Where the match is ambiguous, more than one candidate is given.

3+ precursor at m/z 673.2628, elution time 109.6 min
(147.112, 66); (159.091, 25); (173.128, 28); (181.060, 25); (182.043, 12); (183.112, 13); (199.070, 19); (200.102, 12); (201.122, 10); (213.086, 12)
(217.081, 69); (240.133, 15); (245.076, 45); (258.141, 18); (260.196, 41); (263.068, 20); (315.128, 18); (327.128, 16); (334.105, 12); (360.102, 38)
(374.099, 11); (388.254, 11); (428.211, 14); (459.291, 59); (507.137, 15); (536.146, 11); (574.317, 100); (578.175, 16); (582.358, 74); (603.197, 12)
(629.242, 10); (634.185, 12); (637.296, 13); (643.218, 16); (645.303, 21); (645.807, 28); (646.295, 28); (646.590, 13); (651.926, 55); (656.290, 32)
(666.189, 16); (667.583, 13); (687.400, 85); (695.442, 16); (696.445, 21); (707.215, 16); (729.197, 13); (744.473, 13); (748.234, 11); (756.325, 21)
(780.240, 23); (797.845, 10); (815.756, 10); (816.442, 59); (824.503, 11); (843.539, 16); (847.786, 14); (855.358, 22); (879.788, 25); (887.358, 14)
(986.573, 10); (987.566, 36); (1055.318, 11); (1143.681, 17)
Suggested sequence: DEDM(+15.99)AEPDNMEIDAQIK and a potassium ion in place of a proton (+37.956 Da), position not fixed by the fragments - 0.90
Observed mass: 2016.767 Da
Fragment matches: 147.112 (y1), 260.196 (y2), 388.254 (y3), 459.291 (y4), 574.317 (y5), 687.400 (y6), 816.442 (y7), 756.325 (y13++), 887.358 (y15++), 245.076 (b2), 360.102 (b3), 507.137 (b4), 578.175 (b5), 707.215 (b6), 855.358 (y15-CH4SO++), 643.218 (b6-CH4SO), 217.081 (a2), 651.926 (precursor-CH4SO+++), 667.583 (precursor-NH3+++), 200.102 (int. AQ), 263.068 (int. DM(+15.99)), 315.128 (int. DAQ), 334.105 (int. DM(+15.99)A), 428.211 (int. IDAQ)

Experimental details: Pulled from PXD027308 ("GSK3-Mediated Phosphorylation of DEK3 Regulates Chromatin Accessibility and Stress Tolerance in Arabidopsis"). Sample origin: Arabidopsis thaliana. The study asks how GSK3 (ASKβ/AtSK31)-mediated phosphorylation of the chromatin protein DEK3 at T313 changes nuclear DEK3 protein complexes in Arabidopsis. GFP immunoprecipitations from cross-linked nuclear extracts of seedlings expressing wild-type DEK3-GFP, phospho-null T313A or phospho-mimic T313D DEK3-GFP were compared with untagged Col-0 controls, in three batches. Sample conditions: material: seedling nuclei; time: 10 days old; genotype: DEK3 T313D-GFP (phospho-mimic); treatment: GFP immunoprecipitation; extract: anti-GFP pull-down of cross-linked nuclear extract. Digest: trypsin. Precursors were fragmented using HCD; instrument: Q Exactive.